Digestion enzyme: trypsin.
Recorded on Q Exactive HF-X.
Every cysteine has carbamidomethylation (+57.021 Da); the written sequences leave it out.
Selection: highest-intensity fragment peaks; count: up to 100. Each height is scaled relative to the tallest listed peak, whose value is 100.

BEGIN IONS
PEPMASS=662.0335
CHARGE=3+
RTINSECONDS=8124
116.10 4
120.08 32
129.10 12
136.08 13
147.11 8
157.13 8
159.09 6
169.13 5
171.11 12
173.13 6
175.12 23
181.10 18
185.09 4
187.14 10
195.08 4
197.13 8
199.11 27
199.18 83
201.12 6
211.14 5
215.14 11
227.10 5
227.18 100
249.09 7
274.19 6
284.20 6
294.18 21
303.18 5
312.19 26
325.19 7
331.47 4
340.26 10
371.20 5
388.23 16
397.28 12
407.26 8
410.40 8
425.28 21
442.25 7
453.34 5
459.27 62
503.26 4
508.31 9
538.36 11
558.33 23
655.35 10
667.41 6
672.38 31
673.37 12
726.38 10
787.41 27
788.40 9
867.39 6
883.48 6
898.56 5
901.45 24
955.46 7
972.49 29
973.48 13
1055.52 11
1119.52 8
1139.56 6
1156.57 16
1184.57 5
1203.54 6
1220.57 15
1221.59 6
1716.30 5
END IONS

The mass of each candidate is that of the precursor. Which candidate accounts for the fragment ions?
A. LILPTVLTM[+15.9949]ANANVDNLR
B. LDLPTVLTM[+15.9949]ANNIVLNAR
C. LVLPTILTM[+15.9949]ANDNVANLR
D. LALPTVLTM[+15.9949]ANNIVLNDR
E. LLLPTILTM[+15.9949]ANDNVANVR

E, that is, LLLPTILTM[+15.9949]ANDNVANVR.

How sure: almost certain
Fragment annotation:
int. VA: 171.11
y1: 175.12
int. PT-18: 181.10
int. TI-28: 187.14
int. TI-18: 197.13
int. PT: 199.11
a2: 199.18
int. LP: 211.14
int. TI: 215.14
b2: 227.18
int. TM[+15.9949]: 249.09
y2: 274.19
int. LPT: 312.19
b3: 340.26
y3-17: 371.20
y3: 388.23
int. LLPT: 425.28
y4-17: 442.25
y4: 459.27
b5: 538.36
y5: 558.33
y6-17: 655.35
y6: 672.38
y7: 787.41
y8: 901.45
y9-17: 955.46
y9: 972.49
y10-64: 1055.52
y10: 1119.52
y11-64: 1156.57
y11-17: 1203.54
y11: 1220.57